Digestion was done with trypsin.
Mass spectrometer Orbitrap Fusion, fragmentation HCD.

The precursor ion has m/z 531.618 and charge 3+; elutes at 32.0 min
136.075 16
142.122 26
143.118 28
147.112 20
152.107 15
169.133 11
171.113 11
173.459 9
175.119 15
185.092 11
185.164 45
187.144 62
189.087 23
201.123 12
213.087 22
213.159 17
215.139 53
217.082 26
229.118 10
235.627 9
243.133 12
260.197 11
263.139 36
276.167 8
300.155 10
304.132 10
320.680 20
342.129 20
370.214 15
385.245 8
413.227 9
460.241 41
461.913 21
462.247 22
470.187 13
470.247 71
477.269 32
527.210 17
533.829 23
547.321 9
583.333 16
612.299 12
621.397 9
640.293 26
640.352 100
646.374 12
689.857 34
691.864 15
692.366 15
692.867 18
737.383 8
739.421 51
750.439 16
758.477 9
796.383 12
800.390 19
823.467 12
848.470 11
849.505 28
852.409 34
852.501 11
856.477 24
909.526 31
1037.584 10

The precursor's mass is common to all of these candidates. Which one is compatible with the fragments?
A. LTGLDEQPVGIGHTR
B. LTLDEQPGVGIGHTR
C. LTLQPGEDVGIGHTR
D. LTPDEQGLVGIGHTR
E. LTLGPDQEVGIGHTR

Result: D, LTPDEQGLVGIGHTR. Matched b and y ions: 13 for A, 12 for B, 12 for C, 15 for D and 13 for E.

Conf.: 99%
Peak assignments: {"175.119": "y1+", "187.144": "a2+", "215.139": "b2+", "235.627": "y4++", "276.167": "y2+", "320.680": "y6++", "342.129": "PDE internal", "370.214": "y7++", "413.227": "y3+", "460.241": "y13+++", "470.187": "PDEQ internal", "470.247": "y4+", "527.210": "PDEQG internal", "583.333": "y5+", "640.293": "PDEQGL internal", "640.352": "y6+", "689.857": "y13++", "739.421": "y7+", "852.501": "y8+", "909.526": "y9+", "1037.584": "y10+"}